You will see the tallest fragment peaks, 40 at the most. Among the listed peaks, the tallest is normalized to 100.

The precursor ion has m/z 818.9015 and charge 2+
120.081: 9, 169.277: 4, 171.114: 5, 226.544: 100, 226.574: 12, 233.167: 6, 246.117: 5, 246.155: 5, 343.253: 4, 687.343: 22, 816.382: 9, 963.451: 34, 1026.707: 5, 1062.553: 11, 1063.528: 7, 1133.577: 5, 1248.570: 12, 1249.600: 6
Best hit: FLQDAVFEPSQEAR (prob. 90%)
Theoretical neutral mass: 1635.7893 Da
Share of listed intensity explained: 37%
Observed mass: 1635.788 Da
Peaks accounted for:
mz,ion
246.155,y2
687.343,y6
816.382,y7
963.451,y8
1248.570,y11
233.167,a2
120.081,F immonium

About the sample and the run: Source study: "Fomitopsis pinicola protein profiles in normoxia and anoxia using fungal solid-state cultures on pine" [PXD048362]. The sample was obtained from Fomitopsis pinicola. Peptides were generated by digestion with trypsin. Acquisition instrument: Orbitrap Exploris 480.